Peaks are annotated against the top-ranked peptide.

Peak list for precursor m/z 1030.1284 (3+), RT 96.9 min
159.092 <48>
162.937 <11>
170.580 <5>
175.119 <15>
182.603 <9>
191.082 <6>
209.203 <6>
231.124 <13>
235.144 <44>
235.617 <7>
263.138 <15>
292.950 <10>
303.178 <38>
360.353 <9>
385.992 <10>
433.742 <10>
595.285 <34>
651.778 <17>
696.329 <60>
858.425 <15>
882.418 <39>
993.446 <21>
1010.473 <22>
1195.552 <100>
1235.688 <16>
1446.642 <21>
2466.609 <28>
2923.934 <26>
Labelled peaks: 159.092: imm(W), 175.119: y1+, 235.144: a2+, 263.138: b2+, 303.178: y2+, 595.285: y4+, 696.329: y5+, 882.418: y6+, 993.446: y7-NH3+, 1010.473: y7+, 1195.552: y9+
Peptide: VYWDDKHINDLEDSYGQQWTYEQR (0.90)
Chemical formula: C138H190N36O46 | Calculated mass: 3087.3635 Da | Intensity explained: 66% | Bonds covered: 8 of 23 | Observed mass: 3087.363 Da | Stretches of unproven order: V1-Y2, W3-Y15, G16-Q17, Y21-E22

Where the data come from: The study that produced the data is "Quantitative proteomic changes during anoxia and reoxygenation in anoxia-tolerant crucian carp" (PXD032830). The sample: organism: Carassius carassius. Digested with trypsin. MS instrument: Q Exactive.